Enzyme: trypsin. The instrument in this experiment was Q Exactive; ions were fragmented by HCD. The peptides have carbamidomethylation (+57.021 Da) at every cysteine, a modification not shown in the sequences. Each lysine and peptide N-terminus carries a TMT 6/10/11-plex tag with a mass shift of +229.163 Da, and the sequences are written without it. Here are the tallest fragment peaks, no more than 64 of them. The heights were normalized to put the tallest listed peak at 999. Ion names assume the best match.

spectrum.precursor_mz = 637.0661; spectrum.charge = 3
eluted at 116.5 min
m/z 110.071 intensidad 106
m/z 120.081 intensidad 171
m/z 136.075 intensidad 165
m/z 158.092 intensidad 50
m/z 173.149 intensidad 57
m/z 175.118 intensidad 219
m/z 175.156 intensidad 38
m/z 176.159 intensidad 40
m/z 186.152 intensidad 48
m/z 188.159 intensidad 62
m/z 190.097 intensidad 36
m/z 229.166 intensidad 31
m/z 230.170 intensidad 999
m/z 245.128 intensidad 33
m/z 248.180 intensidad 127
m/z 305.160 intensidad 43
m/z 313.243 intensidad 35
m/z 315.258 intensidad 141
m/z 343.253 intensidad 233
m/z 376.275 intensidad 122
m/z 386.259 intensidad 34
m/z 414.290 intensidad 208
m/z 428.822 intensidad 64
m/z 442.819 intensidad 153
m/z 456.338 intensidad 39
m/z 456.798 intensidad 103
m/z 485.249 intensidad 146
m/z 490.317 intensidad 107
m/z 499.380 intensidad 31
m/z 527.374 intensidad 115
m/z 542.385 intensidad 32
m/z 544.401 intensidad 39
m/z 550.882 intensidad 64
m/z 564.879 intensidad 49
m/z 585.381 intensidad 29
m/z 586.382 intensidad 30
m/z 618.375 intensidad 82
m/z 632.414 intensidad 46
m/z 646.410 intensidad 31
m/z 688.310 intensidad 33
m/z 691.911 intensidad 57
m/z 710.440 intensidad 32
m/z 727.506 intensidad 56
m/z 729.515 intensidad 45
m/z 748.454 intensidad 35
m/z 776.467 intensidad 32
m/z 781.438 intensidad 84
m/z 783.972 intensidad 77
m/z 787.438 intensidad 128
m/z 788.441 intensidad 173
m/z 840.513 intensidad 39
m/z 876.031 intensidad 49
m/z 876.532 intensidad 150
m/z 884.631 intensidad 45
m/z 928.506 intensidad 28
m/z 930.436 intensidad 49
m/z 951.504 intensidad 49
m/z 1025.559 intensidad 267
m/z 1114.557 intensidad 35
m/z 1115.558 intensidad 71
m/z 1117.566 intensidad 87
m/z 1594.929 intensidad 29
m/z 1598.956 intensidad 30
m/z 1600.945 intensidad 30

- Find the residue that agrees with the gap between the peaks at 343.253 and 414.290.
  Between the peaks lies a gap of 71.037, matching alanine (A), for which the residue mass is 71.037.

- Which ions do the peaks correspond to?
  - imm F, 120.081
- imm Y, 136.075
- whole tag, 230.170
- a1, 315.258
- b1, 343.253
- y1, 376.275
- b2, 414.290
- b4++, 442.819
- y2, 490.317
- a3, 499.380
- b3, 527.374
- int AIK, 542.385
- b6++, 564.879
- y3, 618.375
- b7++, 646.410
- y7++, 691.911
- b8++, 710.440
- y8++, 748.454
- y4, 781.438
- y9++, 783.972
- b4, 884.631
- y5, 928.506
- y6, 1025.559

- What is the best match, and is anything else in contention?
  LAIKPFYQNK 0.99

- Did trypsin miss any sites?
  Missed cleavages: none.

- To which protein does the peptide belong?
  MKIAA3013 protein (Scaf11, Q6ZPE9), residues 1393 to 1402.